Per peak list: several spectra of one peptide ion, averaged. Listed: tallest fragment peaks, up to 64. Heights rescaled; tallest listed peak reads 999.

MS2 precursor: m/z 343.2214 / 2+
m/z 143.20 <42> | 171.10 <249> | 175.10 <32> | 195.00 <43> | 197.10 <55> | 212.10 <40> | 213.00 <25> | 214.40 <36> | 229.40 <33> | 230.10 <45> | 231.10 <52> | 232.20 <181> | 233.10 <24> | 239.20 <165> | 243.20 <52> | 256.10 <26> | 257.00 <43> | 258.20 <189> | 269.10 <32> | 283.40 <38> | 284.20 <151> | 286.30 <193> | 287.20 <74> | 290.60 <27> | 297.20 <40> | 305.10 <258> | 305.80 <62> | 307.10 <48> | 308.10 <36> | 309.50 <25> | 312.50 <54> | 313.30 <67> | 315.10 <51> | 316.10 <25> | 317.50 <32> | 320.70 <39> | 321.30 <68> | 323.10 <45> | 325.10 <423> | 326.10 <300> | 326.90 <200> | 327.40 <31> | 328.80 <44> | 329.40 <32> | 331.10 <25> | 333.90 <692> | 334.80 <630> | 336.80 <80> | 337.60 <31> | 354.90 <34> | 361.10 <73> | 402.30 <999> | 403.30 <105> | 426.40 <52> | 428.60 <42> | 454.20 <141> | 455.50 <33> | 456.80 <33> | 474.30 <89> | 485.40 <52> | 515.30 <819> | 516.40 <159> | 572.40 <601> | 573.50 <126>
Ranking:
1. IGLGIGR - 0.95
Monoisotopic mass: 684.4283 Da; Matched intensity: 52%; Bonds covered: 5 of 6; Protein match: Probable peptidyl-tRNA hydrolase (pth1, O74806); Taxon: Schizosaccharomyces pombe; Stretches of unproven order: G4-I5
Ions assigned:
* 143.20 = a2
* 171.10 = b2
* 175.10 = y1
* 232.20 = y2
* 258.20 = y5++
* 284.20 = b3
* 333.90 = prec-H2O++
* 402.30 = y4
* 403.30 = y4 M+1
* 454.20 = b5
* 515.30 = y5
* 516.40 = y5 M+1
* 572.40 = y6
* 573.50 = y6 M+1

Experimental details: Origin (species): Schizosaccharomyces pombe. Peptides were fragmented with CID. Fragment tolerance: 0.5 m/z.